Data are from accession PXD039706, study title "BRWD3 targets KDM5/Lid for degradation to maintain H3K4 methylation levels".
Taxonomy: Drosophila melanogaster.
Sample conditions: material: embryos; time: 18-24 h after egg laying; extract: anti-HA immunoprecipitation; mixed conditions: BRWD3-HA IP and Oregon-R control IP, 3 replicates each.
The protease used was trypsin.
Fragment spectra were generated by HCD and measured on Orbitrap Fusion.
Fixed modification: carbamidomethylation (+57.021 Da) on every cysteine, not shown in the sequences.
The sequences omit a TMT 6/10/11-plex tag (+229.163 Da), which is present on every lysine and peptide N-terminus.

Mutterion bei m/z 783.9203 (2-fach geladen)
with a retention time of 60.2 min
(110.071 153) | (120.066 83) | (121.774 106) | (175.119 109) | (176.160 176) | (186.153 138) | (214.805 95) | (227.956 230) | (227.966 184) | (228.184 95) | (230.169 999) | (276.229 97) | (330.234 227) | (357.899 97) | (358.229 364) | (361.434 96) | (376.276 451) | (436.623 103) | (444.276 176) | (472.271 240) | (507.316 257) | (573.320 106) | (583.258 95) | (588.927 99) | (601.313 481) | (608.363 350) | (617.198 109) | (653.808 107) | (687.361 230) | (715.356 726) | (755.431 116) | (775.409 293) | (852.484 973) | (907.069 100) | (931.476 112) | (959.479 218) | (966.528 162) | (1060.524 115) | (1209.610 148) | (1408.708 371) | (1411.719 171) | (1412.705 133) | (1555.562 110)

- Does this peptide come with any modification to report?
  Nope.

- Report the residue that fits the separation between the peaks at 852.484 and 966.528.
  The gap is 114.044, which matches asparagine (N), residue mass 114.043.

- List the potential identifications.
  QNENPFTMK
ID confidence: 0.99

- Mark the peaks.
  y1 (376.276), y2 (507.316), y3 (608.363), y4 (755.431), y5 (852.484), y6 (966.528), y8 (1209.610), b1 (358.229), b2 (472.271), b3 (601.313), b4 (715.356), b6 (959.479), b7 (1060.524), a1 (330.234), a2 (444.276), a3 (573.320), a4 (687.361), a6 (931.476), prec-NH3++ (775.409), intact tag (230.169)